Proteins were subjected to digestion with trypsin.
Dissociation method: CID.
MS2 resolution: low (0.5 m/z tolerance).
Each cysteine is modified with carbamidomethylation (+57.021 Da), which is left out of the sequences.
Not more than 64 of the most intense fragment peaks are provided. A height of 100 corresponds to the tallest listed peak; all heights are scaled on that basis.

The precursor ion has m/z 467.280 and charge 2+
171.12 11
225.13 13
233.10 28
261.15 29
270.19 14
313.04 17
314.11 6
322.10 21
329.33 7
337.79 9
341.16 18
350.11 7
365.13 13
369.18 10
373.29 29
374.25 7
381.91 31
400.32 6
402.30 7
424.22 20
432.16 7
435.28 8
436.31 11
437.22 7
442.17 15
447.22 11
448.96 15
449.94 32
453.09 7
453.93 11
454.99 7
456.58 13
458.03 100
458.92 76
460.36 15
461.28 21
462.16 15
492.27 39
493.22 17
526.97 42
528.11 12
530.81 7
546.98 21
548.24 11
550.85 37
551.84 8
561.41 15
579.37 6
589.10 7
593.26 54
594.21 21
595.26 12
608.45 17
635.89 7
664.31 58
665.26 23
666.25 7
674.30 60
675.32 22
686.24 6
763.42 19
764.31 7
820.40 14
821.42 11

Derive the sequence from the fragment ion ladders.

Precursor neutral mass is 932.545 Da (m/z 467.280, charge state 2+).

The y-ion series, read from the C-terminus, with a start of 19.018 (water plus a proton):
y2 322.10: +303.08 = a gap consistent with F + R, or M(+15.99) + R
y3 435.28: +113.18 = L/I
y4 492.27: +56.99 = G
y5 593.26: +100.99 = T
y6 664.31: +71.05 = A
y7 763.42: +99.11 = V
y8 820.40: +56.98 = G
From the final y ion to the full peptide (MH+): 113.15 = L/I

b series, reading in from the N-terminus, initial value a proton (1.007):
b2 171.12: +170.11 = a gap consistent with A + V, or G + L/I
b3 270.19: +99.07 = V
b4 341.16: +70.97 = A
b5 442.17: +101.01 = T

Result: LGVATGL(303.08 Da), incomplete where a mass is shown. Mass does not tell L from I, so L stands for either.

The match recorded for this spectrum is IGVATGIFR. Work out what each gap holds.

The gap of 303.08 is FR, calculated 303.170.
Peptide mass: 932.544 Da (calculated).

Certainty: confident
Fragment assignments: b2 (171.12) | b3 (270.19) | y2 (322.10) | b4 (341.16) | b5-H2O (424.22) | y3 (435.28) | b5 (442.17) | p-H2O²⁺ (458.03) | y4 (492.27) | y4+i (493.22) | y5 (593.26) | y5+i (594.21) | y6 (664.31) | y6+i (665.26) | y7 (763.42) | y7+i (764.31) | y8 (820.40)